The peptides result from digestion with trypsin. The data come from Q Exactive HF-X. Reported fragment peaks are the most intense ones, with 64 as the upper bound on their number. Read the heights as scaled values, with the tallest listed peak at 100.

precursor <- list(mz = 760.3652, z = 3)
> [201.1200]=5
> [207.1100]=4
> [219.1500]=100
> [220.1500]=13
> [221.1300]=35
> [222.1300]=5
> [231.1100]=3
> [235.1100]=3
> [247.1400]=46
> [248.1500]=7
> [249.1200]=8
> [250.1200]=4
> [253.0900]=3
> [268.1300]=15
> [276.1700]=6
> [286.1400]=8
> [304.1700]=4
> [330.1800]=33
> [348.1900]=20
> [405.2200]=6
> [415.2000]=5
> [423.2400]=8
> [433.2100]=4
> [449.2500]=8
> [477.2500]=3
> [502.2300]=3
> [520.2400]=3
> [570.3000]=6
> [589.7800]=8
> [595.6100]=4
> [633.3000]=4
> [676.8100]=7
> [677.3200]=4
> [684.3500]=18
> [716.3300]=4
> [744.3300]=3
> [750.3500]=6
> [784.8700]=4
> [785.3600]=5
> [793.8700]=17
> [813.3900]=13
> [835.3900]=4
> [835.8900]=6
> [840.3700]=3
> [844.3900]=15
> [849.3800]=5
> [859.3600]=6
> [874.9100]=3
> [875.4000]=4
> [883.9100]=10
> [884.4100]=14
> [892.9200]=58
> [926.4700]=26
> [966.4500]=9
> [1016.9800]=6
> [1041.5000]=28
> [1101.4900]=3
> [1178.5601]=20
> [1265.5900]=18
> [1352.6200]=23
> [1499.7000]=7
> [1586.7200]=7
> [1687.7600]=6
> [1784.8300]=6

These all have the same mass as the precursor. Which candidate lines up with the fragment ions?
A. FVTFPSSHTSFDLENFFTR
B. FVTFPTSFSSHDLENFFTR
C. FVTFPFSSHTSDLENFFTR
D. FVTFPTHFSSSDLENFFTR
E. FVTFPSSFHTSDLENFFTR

B. Looking at matched b and y ions, we get 16 for A, 26 for B, 16 for C, 18 for D and 16 for E.

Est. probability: 99%
Peak identities: y2 = 276.1700 | y3 = 423.2400 | y4 = 570.3000 | y5 = 684.3500 | y6 = 813.3900 | y7 = 926.4700 | y8 = 1041.5000 | y9 = 1178.5601 | y9²⁺ = 589.7800 | y10 = 1265.5900 | y10²⁺ = 633.3000 | y11 = 1352.6200 | y11²⁺ = 676.8100 | y12 = 1499.7000 | y12²⁺ = 750.3500 | y13 = 1586.7200 | y13²⁺ = 793.8700 | y14 = 1687.7600 | y14²⁺ = 844.3900 | y15 = 1784.8300 | y15²⁺ = 892.9200 | y16²⁺ = 966.4500 | y17²⁺ = 1016.9800 | b2 = 247.1400 | b3 = 348.1900 | b12²⁺ = 677.3200 | y3-H2O = 405.2200 | y13-H2O²⁺ = 784.8700 | y13-NH3²⁺ = 785.3600 | y14-H2O²⁺ = 835.3900 | y14-NH3²⁺ = 835.8900 | y15-H2O²⁺ = 883.9100 | y15-NH3²⁺ = 884.4100 | b3-H2O = 330.1800 | b4-H2O = 477.2500 | a2 = 219.1500 | SF internal = 235.1100 | PTS-H2O internal = 268.1300 | PTS internal = 286.1400 | FPTS internal = 433.2100 | PTSFS internal = 520.2400